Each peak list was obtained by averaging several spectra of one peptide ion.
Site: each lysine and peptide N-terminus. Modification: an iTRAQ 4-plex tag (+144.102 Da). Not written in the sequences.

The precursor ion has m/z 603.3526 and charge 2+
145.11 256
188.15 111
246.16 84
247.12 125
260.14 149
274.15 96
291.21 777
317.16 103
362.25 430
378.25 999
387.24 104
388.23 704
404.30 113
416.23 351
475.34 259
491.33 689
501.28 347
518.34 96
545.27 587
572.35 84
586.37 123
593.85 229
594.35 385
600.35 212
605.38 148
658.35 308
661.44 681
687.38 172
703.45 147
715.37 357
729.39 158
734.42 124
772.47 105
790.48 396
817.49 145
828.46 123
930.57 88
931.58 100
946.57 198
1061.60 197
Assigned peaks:
* 291.21 = y1
* 378.25 = y2
* 491.33 = y3
* 661.44 = y5
* 790.48 = y6
* 946.57 = y8
* 260.14 = b1
* 317.16 = b2
* 416.23 = b3
* 545.27 = b4
* 715.37 = b6
* 828.46 = b7
* 772.47 = y6-H2O
* 388.23 = a3
* 687.38 = a6
* 594.35 = parent-H2O²⁺
* 145.11 = whole tag
Potential peptides:
1. DGVEGIISK | firm, 99%
Modifications: only the fixed ones
Elemental formula: C47[13C]6H92N12[15N]2O17
Calculated mass: 1204.6907 Da
Explained intensity: 65%
Bond coverage: 7 of 8
Order not fixed by the main ion series: G5-I6

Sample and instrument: Sample from Plasmodium falciparum. Dissociation method: HCD.